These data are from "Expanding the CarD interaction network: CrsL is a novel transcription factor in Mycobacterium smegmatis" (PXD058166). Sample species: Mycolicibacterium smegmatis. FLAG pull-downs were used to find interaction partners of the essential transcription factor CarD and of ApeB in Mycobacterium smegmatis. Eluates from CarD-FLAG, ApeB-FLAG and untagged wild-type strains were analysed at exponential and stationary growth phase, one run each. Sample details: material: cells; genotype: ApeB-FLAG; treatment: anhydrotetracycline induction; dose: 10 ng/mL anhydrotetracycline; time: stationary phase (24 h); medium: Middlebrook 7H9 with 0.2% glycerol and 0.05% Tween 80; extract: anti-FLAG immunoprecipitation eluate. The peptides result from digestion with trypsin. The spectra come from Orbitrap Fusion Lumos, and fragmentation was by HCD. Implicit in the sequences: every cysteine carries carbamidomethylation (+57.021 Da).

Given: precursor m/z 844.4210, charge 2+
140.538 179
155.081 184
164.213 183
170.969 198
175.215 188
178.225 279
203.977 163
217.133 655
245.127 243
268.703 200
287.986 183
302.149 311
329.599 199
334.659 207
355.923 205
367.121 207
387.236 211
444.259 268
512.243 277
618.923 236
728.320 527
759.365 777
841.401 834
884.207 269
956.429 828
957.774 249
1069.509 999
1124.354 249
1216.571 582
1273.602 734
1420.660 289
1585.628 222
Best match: LGPFGFLDLSEYSSR - 99%
Modified residues: none; Chemical formula: C78H114N18O24; Calculated mass: 1686.8253 Da; Precursor error: +1.2 ppm; Bond coverage: 9 of 14; Protein: Carboxylic ester hydrolase (MSMEG_3667, A0QYI2); Organism: Mycolicibacterium smegmatis; Neutral mass: 1686.827 Da
Peak assignments: y_4+ at 512.243, y_6+ at 728.320, y_7+ at 841.401, y_8+ at 956.429, y_9+ at 1069.509, y_10+ at 1216.571, y_11+ at 1273.602, y_12+ at 1420.660, y_13++ at 759.365, y_2-NH3+ at 245.127, internal GP at 155.081, internal GPF at 302.149